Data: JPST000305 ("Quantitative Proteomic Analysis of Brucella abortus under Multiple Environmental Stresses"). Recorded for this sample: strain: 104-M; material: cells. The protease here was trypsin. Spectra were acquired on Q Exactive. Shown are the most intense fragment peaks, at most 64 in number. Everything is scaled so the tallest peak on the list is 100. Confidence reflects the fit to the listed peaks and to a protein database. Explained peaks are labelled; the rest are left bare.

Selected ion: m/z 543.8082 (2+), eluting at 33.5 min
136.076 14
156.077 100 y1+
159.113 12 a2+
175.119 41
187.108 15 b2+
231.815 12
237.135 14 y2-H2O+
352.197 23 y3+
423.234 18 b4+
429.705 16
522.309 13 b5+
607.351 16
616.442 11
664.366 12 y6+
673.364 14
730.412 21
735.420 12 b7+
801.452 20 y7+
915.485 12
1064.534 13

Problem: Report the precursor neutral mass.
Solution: 1085.602 Da, where the mass equals 2 times (m/z − 1.00728).

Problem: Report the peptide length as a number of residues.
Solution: 10 residues.

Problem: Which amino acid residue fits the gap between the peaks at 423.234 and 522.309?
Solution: The difference is 99.075, which corresponds to valine (V), residue mass 99.068.

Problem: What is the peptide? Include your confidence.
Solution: SVVHVNVPVH - very high

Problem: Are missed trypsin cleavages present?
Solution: No missed sites.

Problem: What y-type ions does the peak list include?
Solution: y1, y3, y6 and y7.

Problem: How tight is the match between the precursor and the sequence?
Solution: Calculated m/z 543.8064 implies an error of +3.4 ppm.

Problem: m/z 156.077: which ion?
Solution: m/z 156.077 corresponds to y1+, i.e. the last residue (H), charge 1+.